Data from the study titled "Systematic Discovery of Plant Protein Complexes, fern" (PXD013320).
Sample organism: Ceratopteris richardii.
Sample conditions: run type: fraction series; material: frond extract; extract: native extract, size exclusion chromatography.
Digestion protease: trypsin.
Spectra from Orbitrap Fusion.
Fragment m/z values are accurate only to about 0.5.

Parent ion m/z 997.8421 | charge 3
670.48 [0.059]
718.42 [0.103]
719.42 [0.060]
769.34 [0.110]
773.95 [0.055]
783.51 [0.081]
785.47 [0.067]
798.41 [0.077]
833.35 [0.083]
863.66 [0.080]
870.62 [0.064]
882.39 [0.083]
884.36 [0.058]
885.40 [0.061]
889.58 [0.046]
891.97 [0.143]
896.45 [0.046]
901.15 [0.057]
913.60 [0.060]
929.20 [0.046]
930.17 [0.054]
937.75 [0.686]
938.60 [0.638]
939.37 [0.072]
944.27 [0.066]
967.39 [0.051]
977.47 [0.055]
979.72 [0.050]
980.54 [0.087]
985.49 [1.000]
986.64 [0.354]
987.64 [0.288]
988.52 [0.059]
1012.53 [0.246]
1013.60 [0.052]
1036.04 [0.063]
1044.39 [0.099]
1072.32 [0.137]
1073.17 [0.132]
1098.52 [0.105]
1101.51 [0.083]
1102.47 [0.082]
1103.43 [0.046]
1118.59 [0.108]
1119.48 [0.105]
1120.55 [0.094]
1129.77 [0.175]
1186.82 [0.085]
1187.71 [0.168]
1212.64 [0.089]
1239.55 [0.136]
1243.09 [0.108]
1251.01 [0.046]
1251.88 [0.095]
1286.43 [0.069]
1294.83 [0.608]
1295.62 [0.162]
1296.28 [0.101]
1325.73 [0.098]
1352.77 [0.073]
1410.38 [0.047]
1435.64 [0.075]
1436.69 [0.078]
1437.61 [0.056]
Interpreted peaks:
y13++ or b7-NH3 718.42
y7 769.34
y8 884.36
b17++ 891.97
y17++ 937.75
y9-NH3 980.54
y20++ 1072.32
b11-NH3 1101.51
b11 1118.59
y22++ 1186.82
y13 1435.64
y13 iso1 1436.69
Plausible peptides:
#1 YAGISQDNGLVPIVEPEVLLDGDHGIDR: 0.90
Modified residues: none | Precursor error: +2.0 ppm | Bonds covered: 7 of 27 | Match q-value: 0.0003 | Species: Ceratopteris richardii | Measured neutral mass: 2990.504 Da